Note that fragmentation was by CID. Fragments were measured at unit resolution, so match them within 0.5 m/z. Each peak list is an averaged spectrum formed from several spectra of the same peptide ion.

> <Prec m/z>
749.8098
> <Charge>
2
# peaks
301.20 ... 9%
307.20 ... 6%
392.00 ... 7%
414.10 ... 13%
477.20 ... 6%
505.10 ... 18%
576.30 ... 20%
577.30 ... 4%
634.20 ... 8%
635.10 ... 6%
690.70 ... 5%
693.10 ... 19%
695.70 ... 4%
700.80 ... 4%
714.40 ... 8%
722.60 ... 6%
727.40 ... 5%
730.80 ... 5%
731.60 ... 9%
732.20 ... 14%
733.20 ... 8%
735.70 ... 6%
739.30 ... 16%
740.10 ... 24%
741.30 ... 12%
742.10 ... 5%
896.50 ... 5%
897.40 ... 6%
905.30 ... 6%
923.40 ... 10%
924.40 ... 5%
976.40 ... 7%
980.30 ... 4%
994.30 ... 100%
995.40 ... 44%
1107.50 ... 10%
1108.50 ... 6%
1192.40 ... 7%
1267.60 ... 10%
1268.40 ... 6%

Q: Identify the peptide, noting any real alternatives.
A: AC[Carbamidomethyl]C[Carbamidomethyl]LPGTYGPDC[Carbamidomethyl]K
Probability: 99%
Other possibilities: none close

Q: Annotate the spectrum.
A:
| m/z | ion |
|---|---|
| 307.20 | y2+ |
| 392.00 | b3+ |
| 477.20 | a4+ |
| 505.10 | b4+ |
| 576.30 | y5+ |
| 577.30 | y5+ iso1 |
| 634.20 | y11++ |
| 714.40 | y12++ |
| 739.30 | y6+ |
| 897.40 | y8+ |
| 905.30 | b8-H2O+ |
| 923.40 | b8+ |
| 924.40 | b8+ iso1 |
| 976.40 | y9-H2O+ |
| 980.30 | b9+ |
| 994.30 | y9+ |
| 995.40 | y9+ iso1 |
| 1107.50 | y10+ |
| 1108.50 | y10+ iso1 |
| 1192.40 | b11+ |
| 1267.60 | y11+ |
| 1268.40 | y11+ iso1 |

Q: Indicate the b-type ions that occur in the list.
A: b3, b4, b8, b9 and b11.

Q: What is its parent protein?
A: Protein disulfide isomerase Creld2 (Creld2, Q4G063), residues 123 to 135.